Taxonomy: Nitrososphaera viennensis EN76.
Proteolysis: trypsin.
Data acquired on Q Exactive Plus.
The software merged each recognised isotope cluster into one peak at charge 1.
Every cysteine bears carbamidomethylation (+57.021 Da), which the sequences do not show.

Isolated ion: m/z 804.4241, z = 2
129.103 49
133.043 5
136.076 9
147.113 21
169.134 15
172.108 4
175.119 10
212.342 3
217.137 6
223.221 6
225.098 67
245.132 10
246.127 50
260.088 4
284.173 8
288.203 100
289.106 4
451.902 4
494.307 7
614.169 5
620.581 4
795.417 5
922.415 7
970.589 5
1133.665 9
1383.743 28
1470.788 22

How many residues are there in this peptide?
Number of residues: 13.

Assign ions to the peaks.
* 136.076 = Imm-Y
* 175.119 = y1
* 225.098 = b2
* 288.203 = y2
* 795.417 = precursor-H2O^2
* 970.589 = y8
* 1133.665 = y9
* 1383.743 = y11
* 1470.788 = y12

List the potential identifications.
HSSYYDLIILDIR
Conf.: confident, 99%

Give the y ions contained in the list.
y1, y2, y8, y9, y11 and y12.